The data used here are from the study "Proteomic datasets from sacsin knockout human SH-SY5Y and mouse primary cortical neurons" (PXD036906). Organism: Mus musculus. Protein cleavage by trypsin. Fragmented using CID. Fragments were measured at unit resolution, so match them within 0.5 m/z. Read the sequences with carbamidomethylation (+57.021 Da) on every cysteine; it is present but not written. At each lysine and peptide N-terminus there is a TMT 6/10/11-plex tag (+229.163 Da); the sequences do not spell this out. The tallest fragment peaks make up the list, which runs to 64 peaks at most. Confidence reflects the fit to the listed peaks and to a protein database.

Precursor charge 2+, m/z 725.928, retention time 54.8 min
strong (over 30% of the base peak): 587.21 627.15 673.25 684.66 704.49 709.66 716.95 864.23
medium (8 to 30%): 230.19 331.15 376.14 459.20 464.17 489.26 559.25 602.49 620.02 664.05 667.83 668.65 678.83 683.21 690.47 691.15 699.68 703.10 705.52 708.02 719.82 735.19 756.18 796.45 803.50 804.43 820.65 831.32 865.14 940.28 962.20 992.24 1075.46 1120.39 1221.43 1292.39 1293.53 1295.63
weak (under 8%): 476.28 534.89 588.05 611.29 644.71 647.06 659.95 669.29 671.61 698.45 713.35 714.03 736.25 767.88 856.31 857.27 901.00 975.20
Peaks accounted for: 331.15 [b1+], 376.14 [y1+], 459.20 [b2+], 489.26 [y2+], 559.25 [a3+], 587.21 [b3+], 588.05 [b3+ M+1], 716.95 [p-H2O++], 831.32 [b5+], 864.23 [y5+], 865.14 [y5+ M+1], 1075.46 [b7+], 1120.39 [y7+]
Peptide candidates:
* TQQPFMLK (0.99)
PTMs: only the fixed ones; Molecular formula: C61[13C]8H113N13[15N]2O16S; Calculated monoisotopic mass: 1449.8420 Da; Intensity explained: 28%; Stretches of unproven order: P4-F5